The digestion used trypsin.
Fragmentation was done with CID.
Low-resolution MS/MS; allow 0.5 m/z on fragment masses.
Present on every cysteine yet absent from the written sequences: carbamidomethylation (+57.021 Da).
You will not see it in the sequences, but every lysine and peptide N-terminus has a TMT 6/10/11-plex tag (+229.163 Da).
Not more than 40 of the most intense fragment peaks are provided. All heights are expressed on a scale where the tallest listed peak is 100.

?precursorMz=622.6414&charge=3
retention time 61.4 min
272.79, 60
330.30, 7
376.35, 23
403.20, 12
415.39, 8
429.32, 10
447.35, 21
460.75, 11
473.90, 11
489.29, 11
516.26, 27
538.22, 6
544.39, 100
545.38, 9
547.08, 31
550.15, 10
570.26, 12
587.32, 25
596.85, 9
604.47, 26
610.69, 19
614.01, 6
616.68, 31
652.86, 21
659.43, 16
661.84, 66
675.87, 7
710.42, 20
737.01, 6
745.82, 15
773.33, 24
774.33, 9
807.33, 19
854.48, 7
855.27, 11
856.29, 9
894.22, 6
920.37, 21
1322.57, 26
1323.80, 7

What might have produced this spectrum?
* AQSPCFGDDDPAK	99%

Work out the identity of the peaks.
y3++ = 272.79, y4++ = 330.30, y1 = 376.35, b2 = 429.32, y2 = 447.35, b6++ = 460.75, y7++ = 473.90, b7++ = 489.29, b3 = 516.26, y3 = 544.39, y3 13C = 545.38, b8++ or y8++ = 547.08, b9++ = 604.47, precursor-H2O+++ = 616.68, b10-H2O++ = 652.86, y4 = 659.43, b10++ = 661.84, y10++ = 675.87, b11++ or y11-H2O++ = 710.42, b12-H2O++ = 737.01, b12++ = 745.82, b5 = 773.33, b5 13C = 774.33, b6 = 920.37, b10 = 1322.57